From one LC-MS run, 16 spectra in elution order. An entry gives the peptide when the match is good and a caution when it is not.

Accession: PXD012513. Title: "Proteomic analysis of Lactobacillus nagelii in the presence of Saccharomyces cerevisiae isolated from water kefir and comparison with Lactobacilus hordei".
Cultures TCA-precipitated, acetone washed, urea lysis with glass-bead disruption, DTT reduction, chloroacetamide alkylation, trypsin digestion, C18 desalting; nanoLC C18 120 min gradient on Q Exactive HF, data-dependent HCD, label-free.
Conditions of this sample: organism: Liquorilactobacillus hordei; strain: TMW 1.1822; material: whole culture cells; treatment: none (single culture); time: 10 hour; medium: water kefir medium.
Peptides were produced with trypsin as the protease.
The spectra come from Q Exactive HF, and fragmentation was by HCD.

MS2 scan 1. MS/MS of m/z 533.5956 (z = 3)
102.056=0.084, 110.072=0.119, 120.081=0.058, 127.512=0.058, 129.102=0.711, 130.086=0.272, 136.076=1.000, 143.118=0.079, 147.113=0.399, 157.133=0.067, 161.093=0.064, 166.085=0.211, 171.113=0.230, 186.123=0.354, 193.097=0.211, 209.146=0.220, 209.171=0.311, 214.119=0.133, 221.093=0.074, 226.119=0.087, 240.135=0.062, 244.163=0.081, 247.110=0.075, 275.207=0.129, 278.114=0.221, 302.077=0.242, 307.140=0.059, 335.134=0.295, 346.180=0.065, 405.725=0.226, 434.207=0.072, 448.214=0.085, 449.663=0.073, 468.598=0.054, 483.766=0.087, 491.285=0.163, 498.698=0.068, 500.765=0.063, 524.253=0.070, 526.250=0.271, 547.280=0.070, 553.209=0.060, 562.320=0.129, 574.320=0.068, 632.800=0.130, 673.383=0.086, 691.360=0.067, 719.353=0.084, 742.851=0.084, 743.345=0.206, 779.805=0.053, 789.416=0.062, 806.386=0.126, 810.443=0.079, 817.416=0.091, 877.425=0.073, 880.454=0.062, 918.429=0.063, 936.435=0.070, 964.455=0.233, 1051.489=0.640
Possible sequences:
- LGYNVSSADEASEKK at M+1, probability 99%
From protein: Uncharacterized protein (BSQ49_09990, A0A3S6QRX2)
Position in protein: 189-203
Measured neutral mass: 1597.765 Da (M+1 peak)
Order not fixed by the main ion series: S12-E13
Ions assigned: 102.06: imm E | 129.10: y1-H2O | 130.09: y1-NH3 | 136.08: imm Y | 143.12: a2 | 147.11: y1 | 171.11: b2 | 186.12: internal NV-CO | 193.10: internal GY-CO | 214.12: internal NV | 221.09: internal GY | 275.21: y2 | 278.11: internal YN | 335.13: internal GYN | 346.18: y6²⁺ | 448.21: b4 | 491.29: y4 | 526.25: y10²⁺ | 547.28: b5 | 562.32: y5 | 632.80: y12²⁺ | 691.36: y6 | 742.85: y14²⁺ | 806.39: y7 | 877.43: y8 | 964.46: y9 | 1051.49: y10

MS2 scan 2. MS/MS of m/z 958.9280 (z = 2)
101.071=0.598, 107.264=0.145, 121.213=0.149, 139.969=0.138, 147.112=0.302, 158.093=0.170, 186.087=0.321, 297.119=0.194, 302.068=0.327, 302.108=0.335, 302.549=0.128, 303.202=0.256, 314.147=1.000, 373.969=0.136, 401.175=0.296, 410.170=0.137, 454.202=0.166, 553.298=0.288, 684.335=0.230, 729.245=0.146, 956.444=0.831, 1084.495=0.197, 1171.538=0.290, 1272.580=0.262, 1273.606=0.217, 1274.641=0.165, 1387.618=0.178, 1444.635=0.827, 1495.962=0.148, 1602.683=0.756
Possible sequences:
- NAQSAGDTSQGSQMSYGVK at M+1, probability 99%
From protein: Flagellar basal-body rod protein FlgC (flgC, A0A0A7RHL8)
Position in protein: 55-73
Measured neutral mass: 1915.841 Da (M+1 peak)
Order not fixed by the main ion series: N1-A2, G11-Q13, S15-Y16, G17-V18
Ions assigned: 101.07: imm Q | 147.11: y1 | 158.09: a2 | 186.09: b2 | 297.12: b3-NH3 | 303.20: y3 | 314.15: b3 | 401.18: b4 | 454.20: b5-H2O | 553.30: y5 | 684.34: y6 | 956.44: y9 | 1084.50: y10 | 1171.54: y11 | 1272.58: y12 | 1387.62: y13 | 1444.64: y14 | 1602.68: y16

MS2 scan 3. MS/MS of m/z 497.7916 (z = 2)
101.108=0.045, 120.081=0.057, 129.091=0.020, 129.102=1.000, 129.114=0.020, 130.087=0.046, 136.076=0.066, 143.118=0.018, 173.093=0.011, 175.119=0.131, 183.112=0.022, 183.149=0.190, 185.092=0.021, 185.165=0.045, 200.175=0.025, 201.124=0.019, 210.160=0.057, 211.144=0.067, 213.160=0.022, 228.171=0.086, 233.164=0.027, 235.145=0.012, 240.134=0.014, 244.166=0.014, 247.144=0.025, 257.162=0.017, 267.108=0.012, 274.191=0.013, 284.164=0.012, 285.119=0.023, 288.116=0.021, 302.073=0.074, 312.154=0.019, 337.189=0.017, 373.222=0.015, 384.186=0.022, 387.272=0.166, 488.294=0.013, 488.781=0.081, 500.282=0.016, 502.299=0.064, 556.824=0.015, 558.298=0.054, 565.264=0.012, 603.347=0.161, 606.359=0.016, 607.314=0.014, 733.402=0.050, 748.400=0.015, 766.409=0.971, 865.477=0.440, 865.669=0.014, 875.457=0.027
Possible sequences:
- KVYTDLVR at M+1, probability 99%
From protein: Guanine deaminase (BSQ49_09050, A0A3Q8CA90)
Position in protein: 116-123
Measured neutral mass: 993.569 Da (M+1 peak)
Order not fixed by the main ion series: none
Ions assigned: 101.11: a1 | 129.11: imm R | 136.08: imm Y | 175.12: y1 | 185.17: internal LV-CO | 200.18: a2 | 210.16: b2-H2O | 211.14: b2-NH3 | 213.16: internal LV | 228.17: b2 | 257.16: y2-NH3 | 274.19: y2 | 373.22: b3-H2O | 387.27: y3 | 488.78: parent-NH3²⁺ | 502.30: y4 | 603.35: y5 | 607.31: b5 | 748.40: y6-H2O | 766.41: y6 | 865.48: y7

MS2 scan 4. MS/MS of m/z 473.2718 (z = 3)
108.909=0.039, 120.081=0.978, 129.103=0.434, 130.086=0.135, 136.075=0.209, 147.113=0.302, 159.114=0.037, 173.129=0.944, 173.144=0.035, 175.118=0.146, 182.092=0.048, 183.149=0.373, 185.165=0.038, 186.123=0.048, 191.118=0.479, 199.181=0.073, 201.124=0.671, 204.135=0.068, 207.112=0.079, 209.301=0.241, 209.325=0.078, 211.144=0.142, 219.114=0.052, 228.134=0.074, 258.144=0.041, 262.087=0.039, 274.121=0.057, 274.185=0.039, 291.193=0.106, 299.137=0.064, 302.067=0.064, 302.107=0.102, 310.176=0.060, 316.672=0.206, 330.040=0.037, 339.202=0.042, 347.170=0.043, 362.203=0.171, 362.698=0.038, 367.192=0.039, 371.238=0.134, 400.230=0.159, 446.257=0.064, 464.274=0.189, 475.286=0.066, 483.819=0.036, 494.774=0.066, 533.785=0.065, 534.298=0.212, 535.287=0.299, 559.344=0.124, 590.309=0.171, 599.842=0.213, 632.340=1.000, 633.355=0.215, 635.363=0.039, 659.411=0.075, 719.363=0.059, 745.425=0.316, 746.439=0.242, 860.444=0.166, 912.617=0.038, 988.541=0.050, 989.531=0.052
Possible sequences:
- FAPIKNGVDISAGK at M+1, probability 90%
From protein: Peptide ABC transporter substrate-binding protein (BSQ49_10460, A0A3S6QWL0)
Position in protein: 133-146
Measured neutral mass: 1416.794 Da (M+1 peak)
Order not fixed by the main ion series: P3-I4, N6-V8, S11-A12
Ions assigned: 120.08: imm F | 129.10: y1-H2O | 130.09: y1-NH3 | 147.11: y1 | 186.12: y2-H2O | 191.12: a2 | 204.14: y2 | 219.11: b2 | 258.14: y3-NH3 | 362.20: y4 | 400.23: y12³⁺ | 475.29: y5 | 494.77: y10²⁺ | 590.31: y6 | 599.84: y12²⁺ | 635.36: y13²⁺ | 860.44: y9 | 988.54: y10

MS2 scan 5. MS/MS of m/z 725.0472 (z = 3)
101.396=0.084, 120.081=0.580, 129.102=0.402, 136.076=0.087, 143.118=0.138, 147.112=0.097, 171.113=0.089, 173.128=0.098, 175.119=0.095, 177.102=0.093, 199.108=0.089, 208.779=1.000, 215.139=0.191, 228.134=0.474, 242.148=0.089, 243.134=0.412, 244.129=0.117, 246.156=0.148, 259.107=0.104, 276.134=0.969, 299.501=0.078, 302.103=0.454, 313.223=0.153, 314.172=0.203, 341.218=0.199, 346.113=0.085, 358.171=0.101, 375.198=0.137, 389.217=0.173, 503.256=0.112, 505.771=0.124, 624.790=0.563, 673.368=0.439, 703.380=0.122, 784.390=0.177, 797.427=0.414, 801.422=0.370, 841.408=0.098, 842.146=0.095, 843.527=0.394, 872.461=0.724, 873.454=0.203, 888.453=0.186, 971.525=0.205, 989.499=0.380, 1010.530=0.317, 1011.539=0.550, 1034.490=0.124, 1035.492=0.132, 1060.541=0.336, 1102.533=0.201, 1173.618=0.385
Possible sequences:
- TNKLDDATVSGVVAQGLQNNK at M+1, probability 90%
From protein: Peptide ABC transporter substrate-binding protein (BSQ49_06940, A0A3S6QPH9)
Position in protein: 262-282
Measured neutral mass: 2172.120 Da (M+1 peak)
Order not fixed by the main ion series: T1-G11, G16-L17
Ions assigned: 129.10: y1-H2O | 147.11: y1 | 244.13: y2-NH3 | 358.17: y3-NH3 | 375.20: y3 | 503.26: y4 | 673.37: y6 | 784.39: y7-NH3 | 801.42: y7 | 841.41: b8-H2O | 872.46: y8 | 971.53: y9 | 1102.53: b11

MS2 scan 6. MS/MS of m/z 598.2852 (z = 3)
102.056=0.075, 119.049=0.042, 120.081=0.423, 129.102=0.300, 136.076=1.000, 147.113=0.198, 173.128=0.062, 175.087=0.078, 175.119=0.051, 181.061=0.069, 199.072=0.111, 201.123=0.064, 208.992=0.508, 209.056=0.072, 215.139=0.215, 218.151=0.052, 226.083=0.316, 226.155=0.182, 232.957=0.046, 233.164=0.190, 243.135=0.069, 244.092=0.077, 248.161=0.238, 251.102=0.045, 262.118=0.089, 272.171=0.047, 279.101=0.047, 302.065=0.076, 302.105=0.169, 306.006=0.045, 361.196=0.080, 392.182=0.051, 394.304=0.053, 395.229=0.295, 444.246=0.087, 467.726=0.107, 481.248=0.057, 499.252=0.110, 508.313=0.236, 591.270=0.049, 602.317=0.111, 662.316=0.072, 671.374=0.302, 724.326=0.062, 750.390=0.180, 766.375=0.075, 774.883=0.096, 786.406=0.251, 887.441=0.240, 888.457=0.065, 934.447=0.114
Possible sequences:
- ENPKEGSYTDYLFTK at M+1, probability 99%
From protein: Phosphoribosyl-ATP pyrophosphatase (hisE, A0A3S6QR71)
Position in protein: 16-30
Measured neutral mass: 1791.834 Da (M+1 peak)
Order not fixed by the main ion series: E1-N2, P3-K4, E5-Y8
Ions assigned: 102.06: a1 | 120.08: imm F | 129.10: y1-H2O | 136.08: imm Y | 147.11: y1 | 226.08: b2-H2O | 226.16: internal PK | 244.09: b2 | 248.16: y2 | 251.10: internal SY | 392.18: internal DYL | 395.23: y3 | 499.25: internal PKEGS | 508.31: y4 | 662.32: y11²⁺ | 671.37: y5 | 724.33: b7-H2O | 766.38: y13-NH3²⁺ | 774.88: y13²⁺ | 786.41: y6 | 887.44: y7

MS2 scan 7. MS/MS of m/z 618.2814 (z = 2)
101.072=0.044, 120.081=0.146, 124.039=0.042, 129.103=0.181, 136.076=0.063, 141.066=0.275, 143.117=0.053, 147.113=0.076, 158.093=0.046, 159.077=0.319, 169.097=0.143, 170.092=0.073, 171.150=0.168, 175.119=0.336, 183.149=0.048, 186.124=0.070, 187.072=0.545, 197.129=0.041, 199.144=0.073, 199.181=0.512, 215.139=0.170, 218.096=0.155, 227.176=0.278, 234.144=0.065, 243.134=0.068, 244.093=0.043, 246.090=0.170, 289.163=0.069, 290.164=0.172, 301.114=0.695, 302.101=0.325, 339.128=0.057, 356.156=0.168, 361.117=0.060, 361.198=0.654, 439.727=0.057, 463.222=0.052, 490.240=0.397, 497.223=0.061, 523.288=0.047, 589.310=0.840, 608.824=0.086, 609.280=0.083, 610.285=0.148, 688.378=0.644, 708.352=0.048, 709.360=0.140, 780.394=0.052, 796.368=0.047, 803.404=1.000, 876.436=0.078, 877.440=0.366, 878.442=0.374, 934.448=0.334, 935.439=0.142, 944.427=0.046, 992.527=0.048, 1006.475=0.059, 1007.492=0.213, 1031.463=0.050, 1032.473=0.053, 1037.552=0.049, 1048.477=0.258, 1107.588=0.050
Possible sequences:
- GENMDVVEWR at M+1, probability 99%
From protein: Transcription termination/antitermination protein NusA (nusA, A0A3Q8CSX9)
Position in protein: 267-276
Measured neutral mass: 1234.548 Da (M+1 peak)
Order not fixed by the main ion series: G1-E2
Ions assigned: 158.09: y1-NH3 | 159.08: a2 | 171.15: internal VV-CO | 175.12: y1 | 187.07: b2 | 199.14: internal VV | 218.10: internal NM-CO | 244.09: internal EN | 246.09: internal NM | 301.11: b3 | 361.12: internal NMD | 361.20: y2 | 490.24: y3 | 589.31: y4 | 688.38: y5 | 803.40: y6 | 934.45: y7 | 1031.46: y8-NH3 | 1032.47: y8-NH3 isotope

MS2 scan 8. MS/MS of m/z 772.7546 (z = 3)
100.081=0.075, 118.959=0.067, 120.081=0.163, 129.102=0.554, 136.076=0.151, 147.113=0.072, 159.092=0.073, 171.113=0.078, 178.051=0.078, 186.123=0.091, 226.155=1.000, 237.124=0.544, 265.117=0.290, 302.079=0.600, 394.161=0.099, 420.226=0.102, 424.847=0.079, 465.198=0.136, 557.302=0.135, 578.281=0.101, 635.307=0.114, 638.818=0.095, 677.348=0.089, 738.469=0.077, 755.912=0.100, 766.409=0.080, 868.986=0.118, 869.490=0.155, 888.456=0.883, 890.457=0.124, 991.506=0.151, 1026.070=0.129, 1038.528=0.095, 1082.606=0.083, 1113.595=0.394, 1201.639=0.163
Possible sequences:
- TYEAIVKGEPIPKPGVPESFR at M+2, probability 90%
Measured neutral mass: 2315.242 Da (M+2 peak)
Order not fixed by the main ion series: T1-Y2, K7-E9, P10-I11, P12-K13, P14-V16, P17-R21
Ions assigned: 120.08: imm F | 136.08: imm Y | 186.12: internal KG | 226.16: internal PK | 237.12: a2 | 265.12: b2 | 394.16: b3 | 465.20: b4 | 557.30: y10²⁺ | 578.28: b5 | 635.31: y5 | 677.35: b6 | 766.41: parent-NH3³⁺ | 868.99: y16²⁺ | 869.49: y16²⁺ isotope | 888.46: y8 | 991.51: b9 | 1113.60: y10 | 1201.64: b11

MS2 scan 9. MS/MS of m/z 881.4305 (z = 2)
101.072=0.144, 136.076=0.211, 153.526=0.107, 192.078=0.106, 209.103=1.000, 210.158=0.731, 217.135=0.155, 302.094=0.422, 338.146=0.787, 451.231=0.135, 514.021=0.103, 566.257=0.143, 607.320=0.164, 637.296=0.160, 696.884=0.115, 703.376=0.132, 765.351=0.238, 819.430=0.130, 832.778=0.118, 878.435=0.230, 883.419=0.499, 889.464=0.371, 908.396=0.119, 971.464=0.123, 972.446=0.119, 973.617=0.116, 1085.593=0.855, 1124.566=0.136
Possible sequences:
- AHELDAGAIPM[Oxidation]LSEYK at M+1, probability 90%
From protein: DNA-directed RNA polymerase subunit omega (rpoZ, A0A3Q8CM67)
Position in protein: 28-43
Measured neutral mass: 1760.846 Da (M+1 peak)
Order not fixed by the main ion series: A1-H2, G7-A8, P10-K16
Ions assigned: 136.08: imm Y | 209.10: b2 | 338.15: b3 | 451.23: b4 | 566.26: b5 | 637.30: b6 | 765.35: b8 | 819.43: y7-CH4SO | 878.44: b9 | 883.42: y7 | 1124.57: y10

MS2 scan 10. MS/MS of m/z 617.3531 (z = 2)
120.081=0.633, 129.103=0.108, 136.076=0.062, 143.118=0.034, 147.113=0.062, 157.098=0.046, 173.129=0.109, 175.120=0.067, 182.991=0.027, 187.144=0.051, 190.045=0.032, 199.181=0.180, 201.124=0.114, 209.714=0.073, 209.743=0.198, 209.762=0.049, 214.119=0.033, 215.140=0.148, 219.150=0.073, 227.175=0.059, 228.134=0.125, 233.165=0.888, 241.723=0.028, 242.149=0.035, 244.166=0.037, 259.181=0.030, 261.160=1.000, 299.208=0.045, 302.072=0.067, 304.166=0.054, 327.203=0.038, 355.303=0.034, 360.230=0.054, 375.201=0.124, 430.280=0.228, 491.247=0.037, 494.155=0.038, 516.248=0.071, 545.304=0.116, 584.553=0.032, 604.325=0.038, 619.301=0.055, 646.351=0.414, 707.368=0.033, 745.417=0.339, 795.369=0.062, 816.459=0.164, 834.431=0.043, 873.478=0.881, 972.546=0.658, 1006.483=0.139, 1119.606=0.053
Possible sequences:
- IFVGAVTDGVVR at M+1, probability 99%
From protein: Universal stress protein (BSQ49_03415, A0A3S6QN21)
Position in protein: 128-139
Measured neutral mass: 1232.692 Da (M+1 peak)
Order not fixed by the main ion series: G9-V11
Ions assigned: 120.08: imm F | 129.10: internal VG-CO | 157.10: internal VG | 173.13: internal VT-CO | 175.12: y1 | 201.12: internal VT | 228.13: internal VGA | 233.17: a2 | 261.16: b2 | 304.17: internal FVG | 327.20: internal VGAV | 360.23: b3 | 375.20: internal FVGA | 430.28: y4 | 545.30: y5 | 646.35: y6 | 745.42: y7 | 816.46: y8 | 873.48: y9 | 972.55: y10 | 1119.61: y11

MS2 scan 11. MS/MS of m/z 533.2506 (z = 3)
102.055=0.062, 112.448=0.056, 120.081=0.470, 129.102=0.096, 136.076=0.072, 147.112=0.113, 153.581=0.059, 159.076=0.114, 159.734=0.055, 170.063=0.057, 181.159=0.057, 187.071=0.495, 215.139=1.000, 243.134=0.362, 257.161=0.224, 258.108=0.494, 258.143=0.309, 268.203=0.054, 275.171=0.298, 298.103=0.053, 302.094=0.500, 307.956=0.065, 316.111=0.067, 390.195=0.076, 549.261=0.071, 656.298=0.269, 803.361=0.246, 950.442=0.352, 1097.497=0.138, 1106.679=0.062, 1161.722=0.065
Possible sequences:
- LEDAAFFFHEDQK at M+1, probability 99%
From protein: Glycine--tRNA ligase beta subunit (glyS, A0A3S6QPF7)
Position in protein: 323-335
Measured neutral mass: 1596.730 Da (M+1 peak)
Order not fixed by the main ion series: L1-E2, D3-A5, H9-E10
Ions assigned: 102.06: imm E | 120.08: imm F | 129.10: y1-H2O | 147.11: y1 | 159.08: internal DA-CO | 187.07: internal DA | 215.14: a2 | 243.13: b2 | 257.16: y2-H2O | 258.11: internal DAA | 258.14: y2-NH3 | 275.17: y2 | 298.10: internal EDA-H2O | 316.11: internal EDA | 390.20: y3 | 549.26: y8²⁺ | 656.30: y5 | 803.36: y6 | 950.44: y7 | 1097.50: y8

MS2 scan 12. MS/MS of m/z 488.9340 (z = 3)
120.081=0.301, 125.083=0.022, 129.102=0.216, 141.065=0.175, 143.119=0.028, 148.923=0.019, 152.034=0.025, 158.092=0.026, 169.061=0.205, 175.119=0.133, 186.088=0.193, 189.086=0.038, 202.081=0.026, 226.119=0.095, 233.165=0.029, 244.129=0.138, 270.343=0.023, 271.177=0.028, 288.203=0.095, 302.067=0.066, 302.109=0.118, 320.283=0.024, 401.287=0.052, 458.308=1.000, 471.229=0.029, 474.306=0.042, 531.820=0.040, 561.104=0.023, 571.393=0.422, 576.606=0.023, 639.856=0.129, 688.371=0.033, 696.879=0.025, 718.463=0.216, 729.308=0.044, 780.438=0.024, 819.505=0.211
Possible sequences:
- ANSEDKTFLGLLR at M+1, probability 99%
From protein: Glutamine ABC transporter substrate-binding protein (BSQ49_09245, A0A3S6QVP1)
Position in protein: 260-272
Measured neutral mass: 1463.780 Da (M+1 peak)
Order not fixed by the main ion series: S3-E4
Ions assigned: 120.08: imm F | 158.09: a2 | 169.06: b2-NH3 | 175.12: y1 | 186.09: b2 | 202.08: internal NS | 244.13: internal DK | 271.18: y2-NH3 | 288.20: y2 | 401.29: y3 | 458.31: y4 | 474.31: y8²⁺ | 531.82: y9²⁺ | 571.39: y5 | 639.86: y11²⁺ | 688.37: y12-NH3²⁺ | 696.88: y12²⁺ | 718.46: y6 | 729.31: b7-NH3 | 819.51: y7

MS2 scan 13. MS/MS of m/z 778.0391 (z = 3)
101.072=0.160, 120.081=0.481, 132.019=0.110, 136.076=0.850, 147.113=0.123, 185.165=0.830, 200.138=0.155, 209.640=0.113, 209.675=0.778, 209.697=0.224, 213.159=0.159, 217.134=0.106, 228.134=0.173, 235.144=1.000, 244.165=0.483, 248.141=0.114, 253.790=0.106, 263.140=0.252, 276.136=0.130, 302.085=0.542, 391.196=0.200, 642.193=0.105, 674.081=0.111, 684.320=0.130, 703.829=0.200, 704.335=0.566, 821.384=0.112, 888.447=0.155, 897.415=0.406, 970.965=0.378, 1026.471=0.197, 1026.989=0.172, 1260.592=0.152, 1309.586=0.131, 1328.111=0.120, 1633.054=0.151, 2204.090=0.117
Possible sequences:
- YVQFGTDLFSSDHDQVVAFR at M+1, probability 90%
From protein: Alkaline phosphatase (BSQ49_08480, A0A3Q8CMB1)
Position in protein: 553-572
Measured neutral mass: 2331.095 Da (M+1 peak)
Order not fixed by the main ion series: Y1-V2, G5-L8, S10-R20
Ions assigned: 101.07: imm Q | 120.08: imm F | 136.08: imm Y | 200.14: internal VQ-CO | 228.13: internal VQ | 235.14: a2 | 248.14: internal QF-CO | 263.14: b2 | 276.14: internal QF | 391.20: b3 | 704.34: y12²⁺ | 897.42: y16²⁺ | 970.97: y17²⁺ | 1026.47: y18-NH3²⁺ | 1260.59: y11

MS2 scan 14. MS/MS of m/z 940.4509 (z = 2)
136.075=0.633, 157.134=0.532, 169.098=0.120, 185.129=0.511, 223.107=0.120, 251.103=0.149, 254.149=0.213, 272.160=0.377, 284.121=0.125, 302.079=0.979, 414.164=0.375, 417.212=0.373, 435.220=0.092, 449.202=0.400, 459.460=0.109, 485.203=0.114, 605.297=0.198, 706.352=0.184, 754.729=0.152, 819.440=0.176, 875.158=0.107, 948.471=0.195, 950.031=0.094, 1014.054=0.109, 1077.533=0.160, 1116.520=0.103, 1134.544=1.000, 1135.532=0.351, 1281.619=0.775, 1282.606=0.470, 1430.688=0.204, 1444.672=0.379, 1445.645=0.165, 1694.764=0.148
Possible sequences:
- AISYYFGEEITRPADF at M+1, probability 99%
From protein: UDP-N-acetylglucosamine 2-epimerase (non-hydrolyzing) (BSQ49_02200, A0A3Q8CLA5)
Position in protein: 364-379
Measured neutral mass: 1878.887 Da (M+1 peak)
Order not fixed by the main ion series: A1-I2, P13-F16
Ions assigned: 136.08: imm Y | 157.13: a2 | 169.10: internal PA | 185.13: b2 | 223.11: internal SY-CO | 251.10: internal SY | 254.15: b3-H2O | 272.16: b3 | 284.12: internal PAD | 414.16: internal SYY | 417.21: b4-H2O | 435.22: b4 | 449.20: y4 | 605.30: y5 | 706.35: y6 | 819.44: y7 | 948.47: y8 | 1077.53: y9 | 1116.52: y10-H2O | 1134.54: y10 | 1281.62: y11 | 1430.69: b12 | 1444.67: y12 | 1694.76: y14

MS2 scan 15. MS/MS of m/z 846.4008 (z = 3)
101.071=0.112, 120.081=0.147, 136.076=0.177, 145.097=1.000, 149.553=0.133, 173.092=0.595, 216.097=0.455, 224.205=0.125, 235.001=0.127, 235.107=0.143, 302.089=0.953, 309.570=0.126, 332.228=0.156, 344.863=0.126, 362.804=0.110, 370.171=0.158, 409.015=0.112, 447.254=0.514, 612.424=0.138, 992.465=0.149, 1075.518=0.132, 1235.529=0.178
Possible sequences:
- TASQYAYLFSGIENADDIMN[Deamidated]GKK, probability 60%
Measured neutral mass: 2536.181 Da
Ions assigned: 101.07: imm Q | 120.08: imm F | 136.08: imm Y | 145.10: a2 | 173.09: b2 | 216.10: internal SQ | 235.11: internal YA | 332.23: y3 | 370.17: b4-H2O | 447.25: y4 | 992.47: y9 | 1075.52: y19²⁺

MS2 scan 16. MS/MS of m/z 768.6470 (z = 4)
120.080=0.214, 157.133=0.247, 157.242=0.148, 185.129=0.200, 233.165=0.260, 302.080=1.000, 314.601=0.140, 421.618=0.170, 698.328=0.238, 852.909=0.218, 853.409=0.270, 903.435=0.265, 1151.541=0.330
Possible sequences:
- LAPNIEKDLSALTPTFHAPENIYTQMR at M+1, probability 55%
Measured neutral mass: 3070.559 Da (M+1 peak)
Ions assigned: 120.08: imm F | 157.13: a2 | 185.13: b2 | 698.33: y5 | 852.91: y14²⁺ | 853.41: y14²⁺ isotope | 903.44: y15²⁺ | 1151.54: y9